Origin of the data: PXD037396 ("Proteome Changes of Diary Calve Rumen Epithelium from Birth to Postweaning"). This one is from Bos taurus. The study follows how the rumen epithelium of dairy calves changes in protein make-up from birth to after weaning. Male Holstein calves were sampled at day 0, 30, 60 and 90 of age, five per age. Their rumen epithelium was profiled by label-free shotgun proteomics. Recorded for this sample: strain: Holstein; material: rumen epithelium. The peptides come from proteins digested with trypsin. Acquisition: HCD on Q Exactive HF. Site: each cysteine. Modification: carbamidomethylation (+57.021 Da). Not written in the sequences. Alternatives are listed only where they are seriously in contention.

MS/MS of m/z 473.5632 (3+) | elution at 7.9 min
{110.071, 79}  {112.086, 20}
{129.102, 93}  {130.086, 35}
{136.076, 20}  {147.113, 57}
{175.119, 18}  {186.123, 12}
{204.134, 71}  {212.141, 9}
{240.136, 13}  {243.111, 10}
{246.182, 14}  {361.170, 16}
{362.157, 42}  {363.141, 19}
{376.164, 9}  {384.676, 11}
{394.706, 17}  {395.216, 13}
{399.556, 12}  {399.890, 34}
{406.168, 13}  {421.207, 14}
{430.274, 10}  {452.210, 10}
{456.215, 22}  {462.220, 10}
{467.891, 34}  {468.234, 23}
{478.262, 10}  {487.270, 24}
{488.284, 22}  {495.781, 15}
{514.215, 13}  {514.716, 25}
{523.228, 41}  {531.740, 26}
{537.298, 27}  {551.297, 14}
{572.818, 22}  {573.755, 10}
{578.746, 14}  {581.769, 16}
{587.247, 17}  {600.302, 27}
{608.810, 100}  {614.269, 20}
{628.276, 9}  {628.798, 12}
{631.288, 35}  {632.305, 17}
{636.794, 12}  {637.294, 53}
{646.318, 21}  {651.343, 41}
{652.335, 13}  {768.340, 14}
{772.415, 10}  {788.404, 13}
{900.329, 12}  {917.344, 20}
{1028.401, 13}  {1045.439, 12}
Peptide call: KQCVDHYNQVK (prob. 99%)
PTMs: only the fixed ones; Chemical formula: C60H95N19O19S; Precursor error: -6.7 ppm; Intensity explained: 49%; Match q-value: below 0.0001; Protein: NADH dehydrogenase [ubiquinone] 1 alpha subcomplex subunit 10, mitochondrial (NDUFA10, P34942); Species: Bos taurus; Observed mass: 1417.668 Da; Residues whose order the peaks leave open: K1-Q2, C3-D5
Marked peaks: 110.071 [Imm-H]; 129.102 [y1-H2O]; 130.086 [y1-NH3]; 136.076 [Imm-Y]; 147.113 [y1]; 240.136 [b2-NH3]; 243.111 [internal-NQ]; 246.182 [y2]; 376.164 [b6-NH3++]; 384.676 [b6++]; 394.706 [y6++]; 467.891 [precursor-NH3+++]; 488.284 [y4]; 514.215 [b8-H2O++]; 514.716 [b8-NH3++]; 523.228 [b8++]; 578.746 [b9-NH3++]; 581.769 [y9++]; 614.269 [b5-NH3]; 628.276 [b10-NH3++]; 631.288 [b5]; 636.794 [b10++]; 637.294 [y10-NH3++]; 651.343 [y5]; 768.340 [b6]; 788.404 [y6]; 1045.439 [b8]